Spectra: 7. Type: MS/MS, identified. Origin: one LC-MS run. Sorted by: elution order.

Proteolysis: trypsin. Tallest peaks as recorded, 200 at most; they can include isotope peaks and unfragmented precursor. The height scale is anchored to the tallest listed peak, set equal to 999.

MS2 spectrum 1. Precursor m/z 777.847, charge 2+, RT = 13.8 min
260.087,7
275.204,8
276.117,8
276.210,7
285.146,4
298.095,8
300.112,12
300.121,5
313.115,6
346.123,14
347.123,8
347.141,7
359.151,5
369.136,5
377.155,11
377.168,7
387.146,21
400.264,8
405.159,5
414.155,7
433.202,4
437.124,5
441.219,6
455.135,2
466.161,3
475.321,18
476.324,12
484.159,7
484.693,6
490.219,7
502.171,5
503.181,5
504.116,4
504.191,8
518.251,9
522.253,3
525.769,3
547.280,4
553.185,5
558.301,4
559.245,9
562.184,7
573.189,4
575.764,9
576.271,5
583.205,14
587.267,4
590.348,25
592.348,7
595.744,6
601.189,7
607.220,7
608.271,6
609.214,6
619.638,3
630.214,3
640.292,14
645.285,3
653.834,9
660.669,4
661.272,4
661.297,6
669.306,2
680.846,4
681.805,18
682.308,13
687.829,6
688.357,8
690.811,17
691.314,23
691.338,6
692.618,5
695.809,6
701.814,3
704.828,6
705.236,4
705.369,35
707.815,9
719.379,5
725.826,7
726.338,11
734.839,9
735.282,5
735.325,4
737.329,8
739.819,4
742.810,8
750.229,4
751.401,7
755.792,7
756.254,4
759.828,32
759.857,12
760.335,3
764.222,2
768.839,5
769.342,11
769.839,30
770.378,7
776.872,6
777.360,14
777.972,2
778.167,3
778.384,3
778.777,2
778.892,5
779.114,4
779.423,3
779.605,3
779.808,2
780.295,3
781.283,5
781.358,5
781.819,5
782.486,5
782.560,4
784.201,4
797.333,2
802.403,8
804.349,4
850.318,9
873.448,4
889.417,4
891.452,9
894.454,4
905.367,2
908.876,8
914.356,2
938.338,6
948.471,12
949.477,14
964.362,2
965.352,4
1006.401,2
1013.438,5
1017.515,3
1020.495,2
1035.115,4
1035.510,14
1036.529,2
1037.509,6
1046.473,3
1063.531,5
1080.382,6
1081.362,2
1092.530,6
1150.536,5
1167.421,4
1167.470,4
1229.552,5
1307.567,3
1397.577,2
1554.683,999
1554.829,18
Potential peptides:
1) SSTEDSGWDDSLKK (confidence 0.90)
Elemental formula: C64H99N17O28
Matched intensity: 66%
Bonds covered: 10 of 13
Assignments:
y2 275.20
y4 475.32
y5 590.35
y6 705.37
y7 891.45
y8 948.47
y9 1035.51
y9++ 518.25
y10 1150.54
y10++ 575.76
y11++ 640.29
y12++ 690.81
b3 276.12
b4 405.16
b6 607.22
b8 850.32
b9 965.35
b10 1080.38
y6-NH3 688.36
y7-H2O 873.45
y12-H2O++ 681.81
y13-NH3++ 725.83
b4-H2O 387.15
b5-H2O 502.17
prec-H2O++ 768.84
prec-NH3++ 769.34
prec 1554.68
y4 M+1 476.32
y10++ M+1 576.27
y12-H2O++ M+1 682.31
y12++ M+1 691.31
y8 M+1 949.48

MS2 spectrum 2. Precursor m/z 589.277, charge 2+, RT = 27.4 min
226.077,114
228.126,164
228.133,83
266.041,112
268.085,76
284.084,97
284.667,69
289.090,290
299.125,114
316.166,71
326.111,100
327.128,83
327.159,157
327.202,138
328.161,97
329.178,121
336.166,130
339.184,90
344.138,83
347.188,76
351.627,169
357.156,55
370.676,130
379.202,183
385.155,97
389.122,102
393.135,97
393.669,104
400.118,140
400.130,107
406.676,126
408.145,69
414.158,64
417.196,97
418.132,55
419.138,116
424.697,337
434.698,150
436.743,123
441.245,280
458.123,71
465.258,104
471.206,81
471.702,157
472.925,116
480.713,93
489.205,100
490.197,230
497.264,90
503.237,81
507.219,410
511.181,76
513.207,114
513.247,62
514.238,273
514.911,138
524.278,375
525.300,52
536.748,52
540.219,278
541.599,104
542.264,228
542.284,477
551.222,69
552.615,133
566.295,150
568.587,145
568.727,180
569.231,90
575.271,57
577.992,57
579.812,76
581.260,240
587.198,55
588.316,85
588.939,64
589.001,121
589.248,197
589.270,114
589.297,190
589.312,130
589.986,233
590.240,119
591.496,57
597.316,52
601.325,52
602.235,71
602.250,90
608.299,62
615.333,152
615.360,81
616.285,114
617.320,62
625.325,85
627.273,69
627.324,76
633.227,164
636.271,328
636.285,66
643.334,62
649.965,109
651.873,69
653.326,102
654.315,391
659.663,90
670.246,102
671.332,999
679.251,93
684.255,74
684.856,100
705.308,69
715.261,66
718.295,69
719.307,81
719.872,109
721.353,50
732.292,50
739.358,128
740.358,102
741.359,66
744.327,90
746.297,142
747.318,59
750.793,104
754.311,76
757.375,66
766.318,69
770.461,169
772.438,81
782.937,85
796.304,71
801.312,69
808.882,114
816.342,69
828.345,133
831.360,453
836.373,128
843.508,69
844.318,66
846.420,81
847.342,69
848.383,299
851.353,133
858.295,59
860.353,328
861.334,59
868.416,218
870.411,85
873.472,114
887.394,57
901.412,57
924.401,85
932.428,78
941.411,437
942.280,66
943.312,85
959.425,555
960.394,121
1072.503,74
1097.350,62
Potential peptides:
1) INVNTEC[Carbamidomethyl]QLS (confidence 0.99)
Elemental formula: C47H80N14O19S
Matched intensity: 29%
Bonds covered: 8 of 9
Assignments:
y3 347.19
y4 507.22
y5 636.27
y7 851.35
b2 228.13
b3 327.20
b4 441.25
b5 542.28
b6 671.33
b7 831.36
b8 959.43
b9 1072.50
y3-H2O 329.18
y4-H2O 489.21
y4-NH3 490.20
y6-H2O 719.31
y8-H2O 932.43
b5-H2O 524.28
b6-H2O 653.33
b6-NH3 654.32
b8-H2O 941.41
a6 643.33
internal NVN 328.16

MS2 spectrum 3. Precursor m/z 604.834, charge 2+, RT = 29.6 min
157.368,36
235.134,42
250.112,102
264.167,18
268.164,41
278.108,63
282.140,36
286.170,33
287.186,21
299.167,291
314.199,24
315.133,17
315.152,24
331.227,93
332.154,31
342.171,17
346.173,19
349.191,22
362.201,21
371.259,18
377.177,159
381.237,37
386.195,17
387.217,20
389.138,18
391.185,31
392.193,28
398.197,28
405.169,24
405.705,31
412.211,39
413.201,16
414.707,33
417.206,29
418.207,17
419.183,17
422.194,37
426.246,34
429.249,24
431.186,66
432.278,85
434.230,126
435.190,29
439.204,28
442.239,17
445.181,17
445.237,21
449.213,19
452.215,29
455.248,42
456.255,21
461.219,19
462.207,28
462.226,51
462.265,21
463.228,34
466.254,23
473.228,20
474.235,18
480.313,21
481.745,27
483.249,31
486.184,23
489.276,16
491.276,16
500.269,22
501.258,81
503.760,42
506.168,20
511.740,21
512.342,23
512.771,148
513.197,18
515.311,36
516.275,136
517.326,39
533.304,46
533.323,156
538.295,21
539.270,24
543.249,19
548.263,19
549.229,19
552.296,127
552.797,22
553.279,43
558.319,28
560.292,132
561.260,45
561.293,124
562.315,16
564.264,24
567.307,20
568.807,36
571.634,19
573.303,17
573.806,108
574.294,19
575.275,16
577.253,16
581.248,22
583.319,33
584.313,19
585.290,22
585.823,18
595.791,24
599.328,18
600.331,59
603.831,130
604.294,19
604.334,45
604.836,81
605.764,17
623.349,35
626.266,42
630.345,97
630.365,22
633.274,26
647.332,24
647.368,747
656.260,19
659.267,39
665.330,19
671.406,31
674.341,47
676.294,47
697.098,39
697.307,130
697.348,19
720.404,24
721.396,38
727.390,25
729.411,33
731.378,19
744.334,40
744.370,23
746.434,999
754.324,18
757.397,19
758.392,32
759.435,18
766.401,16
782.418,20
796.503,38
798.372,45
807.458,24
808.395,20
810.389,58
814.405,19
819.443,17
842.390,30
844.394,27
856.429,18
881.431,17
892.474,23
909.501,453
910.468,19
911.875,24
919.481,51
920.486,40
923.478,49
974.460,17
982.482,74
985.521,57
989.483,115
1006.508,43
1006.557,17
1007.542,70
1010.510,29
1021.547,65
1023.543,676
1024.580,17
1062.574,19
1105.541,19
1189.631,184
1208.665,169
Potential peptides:
1) ALNYVNTTLAK isolated at M+1 (confidence 0.99)
Elemental formula: C54H90N14O17
Matched intensity: 46%
Bonds covered: 8 of 10
Assignments:
y3 331.23
y4 432.28
y5 533.32
y6 647.37
y7 746.43
y8 909.50
y8++ 455.25
y9 1023.54
y10++ 568.81
b3 299.17
b4 462.23
y3-NH3 314.20
y5-H2O 515.31
y6-NH3 630.35
y7-NH3 729.41
y8-NH3 892.47
y9-NH3 1006.51
y9-NH3++ 503.76
y10-NH3++ 560.29
b3-NH3 282.14
b7-H2O 758.39
prec++ 604.33
internal TLA-H2O 268.16
internal NY 278.11
internal TLA 286.17
internal NYV 377.18
internal TTLA 387.22
b4 M+1 463.23
prec++ M+1 604.84

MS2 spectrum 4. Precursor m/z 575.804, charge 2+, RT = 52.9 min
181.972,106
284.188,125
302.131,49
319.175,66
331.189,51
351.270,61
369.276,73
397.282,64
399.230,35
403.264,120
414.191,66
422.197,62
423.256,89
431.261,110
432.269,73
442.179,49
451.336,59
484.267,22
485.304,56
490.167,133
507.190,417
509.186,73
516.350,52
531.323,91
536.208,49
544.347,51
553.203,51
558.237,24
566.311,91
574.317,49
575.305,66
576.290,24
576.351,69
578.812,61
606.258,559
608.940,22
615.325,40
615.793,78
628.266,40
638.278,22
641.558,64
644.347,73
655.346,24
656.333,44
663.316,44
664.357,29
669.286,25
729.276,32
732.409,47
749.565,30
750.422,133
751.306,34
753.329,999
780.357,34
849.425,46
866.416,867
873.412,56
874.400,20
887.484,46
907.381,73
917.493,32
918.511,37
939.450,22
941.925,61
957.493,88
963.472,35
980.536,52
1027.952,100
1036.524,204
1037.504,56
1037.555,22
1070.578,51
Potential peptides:
1) IGIIFVGC[Carbamidomethyl]DR isolated at M+1 (confidence 0.99)
Elemental formula: C51H84N14O14S
Matched intensity: 54%
Bonds covered: 5 of 9
Assignments:
y4 507.19
y5 606.26
y6 753.33
y7 866.42
y9 1036.52
b4 397.28
b5 544.35
y4-NH3 490.17
b9-H2O 957.49
a5 516.35
prec-H2O++ 566.31
prec++ 575.31
internal GIIF 431.26

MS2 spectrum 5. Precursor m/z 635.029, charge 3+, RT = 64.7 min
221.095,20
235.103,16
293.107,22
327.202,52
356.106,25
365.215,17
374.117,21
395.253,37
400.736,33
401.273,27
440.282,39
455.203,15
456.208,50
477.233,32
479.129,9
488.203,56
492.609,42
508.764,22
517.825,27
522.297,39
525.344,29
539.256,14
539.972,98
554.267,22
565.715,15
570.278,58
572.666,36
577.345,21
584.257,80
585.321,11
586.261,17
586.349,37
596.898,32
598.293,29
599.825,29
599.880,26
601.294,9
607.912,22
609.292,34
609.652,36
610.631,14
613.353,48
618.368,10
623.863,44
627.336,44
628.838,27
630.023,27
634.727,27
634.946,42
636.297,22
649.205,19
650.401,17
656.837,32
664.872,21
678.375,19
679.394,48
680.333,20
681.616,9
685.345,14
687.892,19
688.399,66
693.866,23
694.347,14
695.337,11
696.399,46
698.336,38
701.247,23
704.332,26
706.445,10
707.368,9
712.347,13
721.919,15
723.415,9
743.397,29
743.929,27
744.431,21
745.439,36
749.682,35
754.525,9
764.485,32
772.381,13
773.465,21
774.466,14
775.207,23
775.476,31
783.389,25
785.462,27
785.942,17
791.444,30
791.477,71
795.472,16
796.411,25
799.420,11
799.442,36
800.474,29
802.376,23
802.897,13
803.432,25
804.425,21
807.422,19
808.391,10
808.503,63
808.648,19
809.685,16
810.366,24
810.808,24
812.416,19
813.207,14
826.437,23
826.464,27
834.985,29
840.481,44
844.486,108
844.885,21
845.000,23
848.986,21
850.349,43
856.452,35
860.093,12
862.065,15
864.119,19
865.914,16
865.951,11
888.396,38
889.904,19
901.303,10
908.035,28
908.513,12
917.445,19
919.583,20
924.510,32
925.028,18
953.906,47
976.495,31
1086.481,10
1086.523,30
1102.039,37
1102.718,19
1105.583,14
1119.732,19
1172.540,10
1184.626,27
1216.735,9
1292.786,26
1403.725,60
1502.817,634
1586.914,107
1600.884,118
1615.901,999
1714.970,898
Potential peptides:
1) VINIHTIKPLDEELVVA (confidence 0.95)
Elemental formula: C87H147N21O26
Matched intensity: 45%
Bonds covered: 8 of 16
Assignments:
y4 401.27
y11++ 613.35
b3 327.20
b4 440.28
b5 577.35
b7 791.48
b13 1502.82
b14 1615.90
b15 1714.97
b7-H2O 773.47
b13-NH3++ 743.40
b14-H2O++ 799.44
b15-H2O++ 848.99
internal DEE-H2O 356.11
internal DEE 374.12
internal PLDEE 584.26
b7-H2O M+1 774.47

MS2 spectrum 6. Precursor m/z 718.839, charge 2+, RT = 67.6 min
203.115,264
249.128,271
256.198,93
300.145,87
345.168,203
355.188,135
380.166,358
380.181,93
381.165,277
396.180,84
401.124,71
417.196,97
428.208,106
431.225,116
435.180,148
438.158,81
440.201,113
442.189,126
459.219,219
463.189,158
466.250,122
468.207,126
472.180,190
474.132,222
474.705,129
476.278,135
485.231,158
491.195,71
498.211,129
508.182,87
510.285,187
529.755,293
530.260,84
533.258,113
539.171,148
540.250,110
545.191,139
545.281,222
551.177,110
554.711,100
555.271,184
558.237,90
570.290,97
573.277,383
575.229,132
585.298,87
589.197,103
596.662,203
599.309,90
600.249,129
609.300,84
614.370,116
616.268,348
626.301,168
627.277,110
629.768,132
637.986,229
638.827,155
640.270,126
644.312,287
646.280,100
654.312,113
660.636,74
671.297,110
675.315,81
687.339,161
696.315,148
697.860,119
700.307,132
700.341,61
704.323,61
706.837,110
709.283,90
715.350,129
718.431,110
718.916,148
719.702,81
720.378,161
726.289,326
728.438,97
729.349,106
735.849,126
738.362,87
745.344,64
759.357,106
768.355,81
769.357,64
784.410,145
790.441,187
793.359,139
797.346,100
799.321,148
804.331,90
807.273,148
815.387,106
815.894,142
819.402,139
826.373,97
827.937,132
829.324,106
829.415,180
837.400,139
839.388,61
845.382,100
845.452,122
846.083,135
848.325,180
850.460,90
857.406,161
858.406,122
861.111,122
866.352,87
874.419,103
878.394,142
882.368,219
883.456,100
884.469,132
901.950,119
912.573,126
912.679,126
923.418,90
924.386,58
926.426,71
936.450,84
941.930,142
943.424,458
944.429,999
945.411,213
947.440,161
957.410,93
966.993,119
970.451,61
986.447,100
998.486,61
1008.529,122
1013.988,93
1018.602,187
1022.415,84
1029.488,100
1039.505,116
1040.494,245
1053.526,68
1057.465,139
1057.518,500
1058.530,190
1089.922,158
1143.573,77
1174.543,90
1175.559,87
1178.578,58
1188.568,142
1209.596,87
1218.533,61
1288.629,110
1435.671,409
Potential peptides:
1) TVGSDIANGEIMVM (confidence 0.85)
Elemental formula: C59H101N15O22S2
Matched intensity: 19%
Bonds covered: 6 of 13
Assignments:
y2 249.13
y3 380.17
y7 793.36
b6 573.28
b7 644.31
b9 815.39
b10 944.43
b11 1057.52
b12 1188.57
y12-H2O 1218.53
b5-H2O 442.19
b6-H2O 555.27
b10-H2O 926.43
b11-H2O 1039.51
b11-NH3 1040.49
b11 M+1 1058.53

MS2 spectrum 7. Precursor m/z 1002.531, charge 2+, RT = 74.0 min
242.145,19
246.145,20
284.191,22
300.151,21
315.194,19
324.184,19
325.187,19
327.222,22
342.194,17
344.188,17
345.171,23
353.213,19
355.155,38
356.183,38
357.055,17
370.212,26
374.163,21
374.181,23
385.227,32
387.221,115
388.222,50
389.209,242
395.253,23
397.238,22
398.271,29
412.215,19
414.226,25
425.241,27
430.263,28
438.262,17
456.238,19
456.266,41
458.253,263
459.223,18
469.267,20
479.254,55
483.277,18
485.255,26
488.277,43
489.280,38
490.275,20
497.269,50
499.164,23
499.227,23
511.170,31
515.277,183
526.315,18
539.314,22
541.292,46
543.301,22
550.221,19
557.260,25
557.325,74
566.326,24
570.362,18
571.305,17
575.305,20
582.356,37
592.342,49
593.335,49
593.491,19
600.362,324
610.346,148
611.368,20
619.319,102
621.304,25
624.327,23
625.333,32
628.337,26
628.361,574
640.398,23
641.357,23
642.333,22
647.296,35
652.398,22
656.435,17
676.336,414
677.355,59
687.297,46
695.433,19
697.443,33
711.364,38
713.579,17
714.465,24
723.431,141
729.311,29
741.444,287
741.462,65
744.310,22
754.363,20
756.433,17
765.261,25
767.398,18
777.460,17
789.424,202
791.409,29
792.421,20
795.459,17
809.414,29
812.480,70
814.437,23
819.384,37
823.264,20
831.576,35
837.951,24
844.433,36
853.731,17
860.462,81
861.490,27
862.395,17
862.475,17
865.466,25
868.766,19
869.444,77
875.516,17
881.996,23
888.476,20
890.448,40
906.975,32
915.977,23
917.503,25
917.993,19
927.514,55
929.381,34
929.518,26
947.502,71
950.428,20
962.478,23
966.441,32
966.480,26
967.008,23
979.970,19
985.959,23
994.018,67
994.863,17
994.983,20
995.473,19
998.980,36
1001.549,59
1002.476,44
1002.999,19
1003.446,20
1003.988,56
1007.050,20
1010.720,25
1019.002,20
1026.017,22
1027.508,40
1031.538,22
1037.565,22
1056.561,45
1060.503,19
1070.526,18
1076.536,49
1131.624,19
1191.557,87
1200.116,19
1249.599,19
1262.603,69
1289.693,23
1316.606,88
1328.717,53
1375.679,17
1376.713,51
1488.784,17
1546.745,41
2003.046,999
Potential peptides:
1) ATTLAGIIADESAIGMVNQK isolated at M+1 (confidence 0.99)
Elemental formula: C85H147N23O30S
Matched intensity: 53%
Bonds covered: 16 of 19
Assignments:
y3 389.21
y4 488.28
y5 619.32
y6 676.34
y7 789.42
y8 860.46
y9 947.50
y10 1076.54
y11 1191.56
y12 1262.60
y13 1375.68
y14 1488.78
y17++ 865.47
y18++ 915.98
b4 387.22
b5 458.25
b6 515.28
b7 628.36
b8 741.44
b9 812.48
b10 927.51
b11 1056.56
y18-H2O++ 906.98
b6-H2O 497.27
b7-H2O 610.35
b8-H2O 723.43
a3 246.15
a5 430.26
prec 2003.05
internal IAD 300.15
b4 M+1 388.22